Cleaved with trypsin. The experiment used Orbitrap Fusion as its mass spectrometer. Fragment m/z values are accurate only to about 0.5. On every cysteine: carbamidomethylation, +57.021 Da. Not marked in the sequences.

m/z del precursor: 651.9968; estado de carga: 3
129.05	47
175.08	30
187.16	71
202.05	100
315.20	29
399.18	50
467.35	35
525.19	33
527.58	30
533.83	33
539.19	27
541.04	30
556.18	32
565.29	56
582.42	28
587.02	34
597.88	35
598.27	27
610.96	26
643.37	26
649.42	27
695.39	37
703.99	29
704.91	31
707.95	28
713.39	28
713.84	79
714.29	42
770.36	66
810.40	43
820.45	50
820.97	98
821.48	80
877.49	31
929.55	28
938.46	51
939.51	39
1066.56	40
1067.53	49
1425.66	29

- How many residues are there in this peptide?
  Length: 16 residues.

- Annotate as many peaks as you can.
  m/z 175.08: y1 +R
m/z 565.29: y4 +VYK
m/z 938.46: y7 +EDE
m/z 1066.56: y8 +K
m/z 533.83: y8²⁺
m/z 598.27: y9²⁺ +E
m/z 1425.66: y11 +ET
m/z 713.84: y11²⁺
m/z 770.36: y12²⁺ +I
m/z 820.45: y13²⁺ +T
m/z 202.05: b2 +SN
m/z 315.20: b3 +L
m/z 695.39: b12²⁺
m/z 399.18: b4-NH3 or y9³⁺
m/z 939.51: y7 isotope

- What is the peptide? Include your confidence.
  * SNLTIETEKEDEVYKR | 0.99

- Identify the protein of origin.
  Ferredoxin (2Fe-2S) (Tery_4539, Q10W55), residues 91 to 106.

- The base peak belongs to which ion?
  m/z 202.05 = b2; the first 2 residues (SN), charge 1+.